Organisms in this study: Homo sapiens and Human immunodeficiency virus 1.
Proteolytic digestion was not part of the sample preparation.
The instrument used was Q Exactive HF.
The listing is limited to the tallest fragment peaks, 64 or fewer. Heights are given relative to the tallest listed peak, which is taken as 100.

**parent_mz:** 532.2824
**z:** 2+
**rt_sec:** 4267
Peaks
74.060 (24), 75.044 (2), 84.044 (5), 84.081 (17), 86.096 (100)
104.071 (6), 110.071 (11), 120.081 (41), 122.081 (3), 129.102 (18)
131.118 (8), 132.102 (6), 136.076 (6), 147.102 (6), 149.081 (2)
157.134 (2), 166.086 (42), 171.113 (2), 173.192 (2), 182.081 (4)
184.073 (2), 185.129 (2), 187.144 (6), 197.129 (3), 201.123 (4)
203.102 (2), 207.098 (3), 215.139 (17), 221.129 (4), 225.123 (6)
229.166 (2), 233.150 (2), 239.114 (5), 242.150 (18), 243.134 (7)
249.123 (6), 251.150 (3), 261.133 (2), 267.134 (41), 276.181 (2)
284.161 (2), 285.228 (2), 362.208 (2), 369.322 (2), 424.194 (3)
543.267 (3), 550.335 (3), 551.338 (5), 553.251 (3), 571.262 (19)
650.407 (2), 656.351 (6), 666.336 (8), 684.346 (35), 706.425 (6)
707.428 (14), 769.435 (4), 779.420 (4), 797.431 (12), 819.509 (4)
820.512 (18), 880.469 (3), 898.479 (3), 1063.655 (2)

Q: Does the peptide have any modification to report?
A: No modifications to list.

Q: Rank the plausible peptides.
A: HTQGFIITF
Estimated confidence: secure, 99%

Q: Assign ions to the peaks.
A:
imm T 74.060
imm Q-NH3 84.044
imm L/I 86.096
imm H 110.071
imm F 120.081
y1 166.086
internal-IT-CO 187.144
internal-IT-H2O 197.129
internal-IT 215.139
b2 239.114
y2-H2O 249.123
y2 267.134
y3-H2O 362.208
b4 424.194
a5 543.267
b5-H2O 553.251
b5 571.262
a6 656.351
b6-H2O 666.336
b6 684.346
a7 769.435
b7-H2O 779.420
b7 797.431
b8-H2O 880.469
b8 898.479

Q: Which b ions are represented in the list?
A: b2, b4, b5, b6, b7 and b8.